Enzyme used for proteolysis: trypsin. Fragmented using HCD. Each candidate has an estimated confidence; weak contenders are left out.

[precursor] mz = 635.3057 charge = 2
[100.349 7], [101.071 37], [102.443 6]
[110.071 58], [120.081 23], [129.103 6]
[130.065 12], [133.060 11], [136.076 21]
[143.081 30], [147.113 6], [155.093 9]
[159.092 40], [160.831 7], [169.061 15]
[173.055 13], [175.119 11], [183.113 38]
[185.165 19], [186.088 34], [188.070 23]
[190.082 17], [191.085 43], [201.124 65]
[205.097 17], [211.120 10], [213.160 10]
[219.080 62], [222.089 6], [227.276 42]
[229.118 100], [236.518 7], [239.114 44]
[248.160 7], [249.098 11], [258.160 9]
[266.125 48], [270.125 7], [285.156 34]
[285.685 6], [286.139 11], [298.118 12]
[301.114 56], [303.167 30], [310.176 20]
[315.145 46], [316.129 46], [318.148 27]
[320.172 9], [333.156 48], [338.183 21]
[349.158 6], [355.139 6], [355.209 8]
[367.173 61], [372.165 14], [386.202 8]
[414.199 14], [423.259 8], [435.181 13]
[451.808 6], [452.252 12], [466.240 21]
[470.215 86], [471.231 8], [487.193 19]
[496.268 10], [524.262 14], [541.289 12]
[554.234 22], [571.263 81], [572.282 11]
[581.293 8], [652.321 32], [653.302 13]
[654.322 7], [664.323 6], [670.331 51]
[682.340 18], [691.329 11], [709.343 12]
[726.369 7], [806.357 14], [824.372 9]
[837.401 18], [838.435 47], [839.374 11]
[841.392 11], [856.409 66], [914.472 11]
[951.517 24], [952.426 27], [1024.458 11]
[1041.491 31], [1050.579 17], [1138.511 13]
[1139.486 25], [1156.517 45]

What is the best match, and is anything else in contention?
IDGQWVTHQW
ID confidence: secure
Alternatives: nothing close

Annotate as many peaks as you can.
205.097: y1, 333.156: y2, 470.215: y3, 571.263: y4, 670.331: y5, 856.409: y6, 1041.491: y8, 1156.517: y9, 229.118: b2, 286.139: b3, 414.199: b4, 315.145: y2-H2O, 316.129: y2-NH3, 554.234: y4-NH3, 652.321: y5-H2O, 653.302: y5-NH3, 1024.458: y8-NH3, 1138.511: y9-H2O, 1139.486: y9-NH3, 201.124: a2, 386.202: a4, 301.114: int(DGQ), 320.172: int(VTH-H2O), 338.183: int(VTH), 367.173: int(THQ), 372.165: int(GQW), 466.240: int(VTHQ), 487.193: int(DGQW), 524.262: int(WVTH), 101.071: Q immonium, 110.071: H immonium, 159.092: W immonium